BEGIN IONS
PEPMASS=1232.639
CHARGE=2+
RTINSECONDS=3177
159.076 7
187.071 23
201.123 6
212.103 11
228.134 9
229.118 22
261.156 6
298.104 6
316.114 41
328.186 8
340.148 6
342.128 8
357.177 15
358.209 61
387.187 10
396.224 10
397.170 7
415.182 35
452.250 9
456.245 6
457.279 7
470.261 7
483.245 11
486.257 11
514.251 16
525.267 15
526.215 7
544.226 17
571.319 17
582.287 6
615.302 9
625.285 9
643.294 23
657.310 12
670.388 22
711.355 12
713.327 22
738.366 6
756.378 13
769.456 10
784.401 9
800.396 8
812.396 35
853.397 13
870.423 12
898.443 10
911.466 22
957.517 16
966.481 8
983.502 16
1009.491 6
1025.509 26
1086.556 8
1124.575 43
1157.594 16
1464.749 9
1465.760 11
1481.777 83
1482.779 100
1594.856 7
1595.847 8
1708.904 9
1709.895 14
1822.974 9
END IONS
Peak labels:
261.16 → y2
358.21 → y3
457.28 → y4
571.32 → y5
670.39 → y6
769.46 → y7
957.52 → y9
1086.56 → y10
1157.59 → y11
1481.78 → y15
1594.86 → y16
1708.90 → y17
187.07 → b2
316.11 → b3
415.18 → b4
514.25 → b5
643.29 → b6
756.38 → b7
870.42 → b8
983.50 → b9
1464.75 → y15-17
298.10 → b3-18
397.17 → b4-18
625.29 → b6-18
738.37 → b7-18
853.40 → b8-17
966.48 → b9-17
159.08 → a2
387.19 → a4
486.26 → a5
615.30 → a6
201.12 → internal EV-28
212.10 → internal PN
228.13 → internal IN
229.12 → internal EV
328.19 → internal EVV
357.18 → internal EIN
396.22 → internal NIPA
456.25 → internal VEIN
470.26 → internal EINI
525.27 → internal PAGVAE
1465.76 → y15-17 isotope
1482.78 → y15 isotope
1595.85 → y16 isotope
1709.90 → y17 isotope
Interpretation: GEEVVEINIPAGVAEGMVVNVPNK
Estimated confidence: 99%
Mods: none
Formula: C107H178N28O36S
Theoretical neutral mass: 2463.2679 Da
Matched intensity: 74%
Bond coverage: 17 of 23
Observed mass: 2463.263 Da
Order not fixed by the main ion series: G1-E2, P10-V13, G16-M17, N23-K24

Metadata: Organism of origin: Prevotella intermedia ATCC 25611 = DSM 20706. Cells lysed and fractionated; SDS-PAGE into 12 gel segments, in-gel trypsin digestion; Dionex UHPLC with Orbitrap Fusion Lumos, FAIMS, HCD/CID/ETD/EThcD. Conditions of this sample: strain: ATCC 25611. Proteolysis was carried out with trypsin. Spectrometer: Orbitrap Fusion Lumos.